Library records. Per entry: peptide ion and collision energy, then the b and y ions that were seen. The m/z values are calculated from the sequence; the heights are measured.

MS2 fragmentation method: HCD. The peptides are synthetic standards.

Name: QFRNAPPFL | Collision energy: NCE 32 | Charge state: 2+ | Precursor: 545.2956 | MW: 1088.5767
mz  relative abundance  Ion
132.102  16  y1
279.170  6  y2
309.161  24  b5++
357.688  100  b6++
376.223  18  y3
406.214  36  b7++
432.235  3  b3
473.276  39  y4
479.748  3  b8++
546.278  9  b4
617.315  87  b5
714.368  15  b6
811.421  2  b7
814.457  4  y7
958.489  17  b8

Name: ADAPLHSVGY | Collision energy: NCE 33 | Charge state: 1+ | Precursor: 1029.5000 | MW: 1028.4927
mz  relative abundance  Ion
239.103  5  y2
258.108  15  b3
355.161  36  b4
468.245  19  b5
562.262  94  y5
605.304  90  b6
675.346  6  y6
692.336  100  b7
772.399  37  y7
791.405  29  b8
843.436  34  y8
848.426  15  b9

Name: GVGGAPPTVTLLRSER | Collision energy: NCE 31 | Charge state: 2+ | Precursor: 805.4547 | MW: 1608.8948
mz  relative abundance  Ion
175.119  23  y1
271.140  2  b4
342.177  7  b5
391.194  6  y3
586.343  2  y10++
634.870  100  y11++
670.388  8  y12++
698.899  5  y13++
727.410  18  y14++
874.510  3  y7
1171.679  8  y10
1268.732  16  y11
1435.790  9  b15
1453.812  6  y14

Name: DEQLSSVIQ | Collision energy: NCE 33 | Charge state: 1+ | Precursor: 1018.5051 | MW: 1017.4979
mz  relative abundance  Ion
147.076  14  y1
245.077  29  b2
260.160  21  y2
359.229  4  y3
373.135  100  b3
446.261  1  y4
486.219  47  b4
533.293  1  y5
573.251  10  b5
646.377  1  y6
660.284  3  b6
759.352  2  b7
872.436  1  b8

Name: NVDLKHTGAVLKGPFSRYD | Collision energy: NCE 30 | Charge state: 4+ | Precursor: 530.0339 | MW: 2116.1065
mz  relative abundance  Ion
134.045  12  y1
214.119  21  b2
297.108  1  y2
329.146  5  b3
344.158  3  y5++
354.195  1  b6++
392.685  18  y6++
404.719  2  b7++
421.196  13  y7++
453.209  2  y3
470.917  3  y13+++
485.243  17  y8++
516.604  8  y14+++
518.283  3  b10++
540.241  10  y4
541.785  10  y9++
559.302  15  y15+++
591.319  11  y10++
596.997  23  y16+++
626.838  7  y11++
635.339  100  y17+++
655.349  18  y12++
668.362  13  y18+++
687.310  9  y5
705.872  19  y13++
774.402  20  y14++
784.362  18  y6
838.449  3  y15++
841.384  50  y7
969.479  8  y8
1082.563  3  y9

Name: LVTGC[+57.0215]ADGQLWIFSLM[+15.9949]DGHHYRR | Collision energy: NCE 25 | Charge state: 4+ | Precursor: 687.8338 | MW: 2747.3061
mz  relative abundance  Ion
175.119  3  y1
213.160  21  b2
314.207  6  b3
413.215  9  y6++
478.895  6  y11+++
516.589  7  y12+++
531.260  3  b5
544.246  4  y8++
578.616  7  y13+++
600.788  7  y9++
602.297  7  b6
644.304  27  y10++
716.346  4  y17+++
717.324  3  b7
717.838  100  y11++
774.380  76  y12++
793.369  7  y19+++
812.376  5  y20+++
825.423  10  y6
846.058  15  y21+++
867.420  49  y13++
902.404  20  b9
923.962  12  y14++
1015.488  22  b10
1016.502  19  y16++
1074.016  6  y17++
1109.534  7  y18++
1201.567  4  b11

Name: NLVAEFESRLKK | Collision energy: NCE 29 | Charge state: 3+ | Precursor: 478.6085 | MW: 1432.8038
mz  relative abundance  Ion
147.113  7  y1
228.134  18  b2
275.208  1  y2
316.216  2  y5++
327.203  9  b3
388.292  1  y3
454.272  11  y7++
518.793  13  y8++
544.393  1  y4
554.311  76  y9++
603.846  100  y10++
631.425  4  y5
660.388  7  y11++
760.468  4  y6
907.536  7  y7
1036.579  4  y8
1107.616  2  y9

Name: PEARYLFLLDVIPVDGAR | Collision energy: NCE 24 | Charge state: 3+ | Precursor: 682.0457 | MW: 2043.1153
mz  relative abundance  Ion
175.119  2  y1
227.103  7  b2
298.140  7  b3
303.178  3  y3
307.666  27  y6++
364.208  7  y7++
439.232  4  b7++
495.774  14  b8++
552.316  6  b9++
609.830  80  b10++
614.326  100  y6
659.364  35  b11++
715.906  5  b12++
727.410  13  y7
826.478  6  y8
877.457  7  b7
941.505  14  y9
990.541  9  b8
1054.589  5  y10
1218.652  7  b10
1317.720  10  b11
1430.804  4  b12

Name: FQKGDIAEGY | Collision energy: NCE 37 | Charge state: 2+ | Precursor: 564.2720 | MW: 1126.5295
mz  relative abundance  Ion
182.081  100  y1
239.103  58  y2
276.134  16  b2
288.642  2  b5++
368.145  1  y3
404.229  2  b3
439.182  1  y4
461.251  4  b4
552.266  1  y5
576.278  17  b5
689.362  8  b6
760.399  6  b7
852.410  6  y8
889.441  2  b8
946.463  1  b9